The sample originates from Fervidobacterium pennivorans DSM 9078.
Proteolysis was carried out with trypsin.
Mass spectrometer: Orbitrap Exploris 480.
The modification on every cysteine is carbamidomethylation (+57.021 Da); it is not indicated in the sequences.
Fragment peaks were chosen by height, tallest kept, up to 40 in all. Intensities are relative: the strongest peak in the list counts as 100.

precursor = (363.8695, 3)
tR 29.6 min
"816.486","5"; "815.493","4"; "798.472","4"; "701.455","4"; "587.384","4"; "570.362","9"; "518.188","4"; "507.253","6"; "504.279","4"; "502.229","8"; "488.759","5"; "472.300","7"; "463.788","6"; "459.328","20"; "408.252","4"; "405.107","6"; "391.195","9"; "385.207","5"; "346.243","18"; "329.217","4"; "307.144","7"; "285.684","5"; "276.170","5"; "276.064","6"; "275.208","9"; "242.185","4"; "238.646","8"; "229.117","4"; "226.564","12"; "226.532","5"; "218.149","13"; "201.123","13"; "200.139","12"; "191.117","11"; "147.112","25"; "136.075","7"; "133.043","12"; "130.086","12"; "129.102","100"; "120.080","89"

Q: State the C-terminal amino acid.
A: Lysine, i.e. K.

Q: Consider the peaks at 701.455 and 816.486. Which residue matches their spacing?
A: Observed difference: 115.031. Matching residue: aspartate (D). Residue mass: 115.027.

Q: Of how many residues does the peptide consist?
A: A total of 9 residues.

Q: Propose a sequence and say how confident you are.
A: ICDEILKAK
Probability correct: 0.99

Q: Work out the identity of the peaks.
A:
129.102 → y1-H2O
130.086 → y1-NH3
133.043 → Imm-C(cam)
147.112 → y1
200.139 → y2-H2O
201.123 → y2-NH3
218.149 → y2
329.217 → y3-NH3
346.243 → y3
405.107 → internal CDE
459.328 → y4
488.759 → y8^2+
518.188 → b4
701.455 → y6
798.472 → y7-H2O
816.486 → y7

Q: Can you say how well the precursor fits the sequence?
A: The deviation from the calculated m/z of 363.8706 is -3.0 ppm.